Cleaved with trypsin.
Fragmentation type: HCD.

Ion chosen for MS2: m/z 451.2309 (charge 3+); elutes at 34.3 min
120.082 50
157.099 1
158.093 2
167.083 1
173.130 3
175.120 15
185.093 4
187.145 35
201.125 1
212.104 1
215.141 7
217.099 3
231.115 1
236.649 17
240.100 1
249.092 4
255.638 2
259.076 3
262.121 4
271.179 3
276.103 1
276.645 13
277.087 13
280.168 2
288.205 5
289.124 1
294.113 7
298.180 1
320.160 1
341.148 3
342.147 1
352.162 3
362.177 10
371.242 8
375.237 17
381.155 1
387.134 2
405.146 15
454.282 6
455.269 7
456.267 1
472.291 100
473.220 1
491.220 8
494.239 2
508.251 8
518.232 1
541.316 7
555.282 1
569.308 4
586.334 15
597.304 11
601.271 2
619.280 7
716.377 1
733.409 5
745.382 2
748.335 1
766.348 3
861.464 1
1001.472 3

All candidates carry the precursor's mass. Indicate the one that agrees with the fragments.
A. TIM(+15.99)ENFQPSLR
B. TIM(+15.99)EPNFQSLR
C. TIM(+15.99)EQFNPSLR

Answer: C

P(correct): 0.99
Annotation: 120.082 is Imm-F, 157.099 is internal PS-CO, 158.093 is y1-NH3, 167.083 is internal PS-H2O, 173.130 is internal SL-CO, 175.120 is y1, 185.093 is internal PS, 187.145 is a2, 201.125 is internal SL, 212.104 is internal NP, 215.141 is b2, 236.649 is y4 2+, 249.092 is internal M(+15.99)E-CO, 259.076 is internal M(+15.99)E-H2O, 262.121 is internal FN, 271.179 is y2-NH3, 277.087 is internal M(+15.99)E, 288.205 is y2, 298.180 is b3-CH4SO, 362.177 is b3, 375.237 is y3, 387.134 is internal M(+15.99)EQ-H2O, 405.146 is internal M(+15.99)EQ, 454.282 is y4-H2O, 455.269 is y4-NH3, 472.291 is y4, 491.220 is b4, 518.232 is internal IM(+15.99)EQ, 555.282 is b5-CH4SO, 569.308 is y5-NH3, 586.334 is y5, 601.271 is b5-H2O, 619.280 is b5, 716.377 is y6-NH3, 733.409 is y6, 748.335 is b6-H2O, 766.348 is b6, 861.464 is y7